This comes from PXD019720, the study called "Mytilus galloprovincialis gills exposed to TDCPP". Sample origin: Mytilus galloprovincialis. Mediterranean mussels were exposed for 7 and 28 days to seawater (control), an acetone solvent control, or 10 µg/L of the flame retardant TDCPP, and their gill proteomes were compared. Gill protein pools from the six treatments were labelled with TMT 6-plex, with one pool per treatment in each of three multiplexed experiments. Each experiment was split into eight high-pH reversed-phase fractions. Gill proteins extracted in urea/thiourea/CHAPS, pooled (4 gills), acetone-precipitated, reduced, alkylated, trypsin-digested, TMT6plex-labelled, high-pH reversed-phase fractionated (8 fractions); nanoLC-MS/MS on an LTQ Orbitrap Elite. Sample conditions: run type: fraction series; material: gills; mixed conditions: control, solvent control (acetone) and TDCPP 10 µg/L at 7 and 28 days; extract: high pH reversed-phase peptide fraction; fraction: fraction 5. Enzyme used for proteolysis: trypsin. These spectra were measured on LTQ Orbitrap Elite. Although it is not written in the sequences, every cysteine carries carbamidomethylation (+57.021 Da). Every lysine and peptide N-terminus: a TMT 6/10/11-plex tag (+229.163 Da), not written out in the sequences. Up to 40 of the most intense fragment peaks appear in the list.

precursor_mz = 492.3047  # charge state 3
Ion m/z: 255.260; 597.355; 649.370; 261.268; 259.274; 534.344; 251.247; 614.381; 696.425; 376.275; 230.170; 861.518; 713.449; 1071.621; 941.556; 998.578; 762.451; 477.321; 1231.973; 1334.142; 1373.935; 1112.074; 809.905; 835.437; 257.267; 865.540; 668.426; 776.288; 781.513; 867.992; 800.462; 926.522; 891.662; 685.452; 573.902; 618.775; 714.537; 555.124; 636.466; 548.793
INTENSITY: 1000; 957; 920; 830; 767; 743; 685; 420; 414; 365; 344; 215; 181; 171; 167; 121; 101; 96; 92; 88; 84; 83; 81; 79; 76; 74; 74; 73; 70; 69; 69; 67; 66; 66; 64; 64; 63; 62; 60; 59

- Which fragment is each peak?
    376.275 y1
  477.321 y2
  534.344 y3
  649.370 y4
  762.451 y5
  861.518 y6
  614.381 b3
  713.449 b4
  941.556 b6
  998.578 b7
  1071.621 y8-H2O
  597.355 b3-NH3
  696.425 b4-NH3
  685.452 a4
  230.170 intact tag

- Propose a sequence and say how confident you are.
  * RIDVIDGTK (high, 99%)

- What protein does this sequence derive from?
  phenylalanine 4-monooxygenase (MGAL_10B034355, A0A8B6G0G5), residues 392 to 400.

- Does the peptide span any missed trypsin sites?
  Yes, 1; the enzyme did not cut after R1.

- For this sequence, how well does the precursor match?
  theoretical_mz=492.3046; error=+0.1 ppm.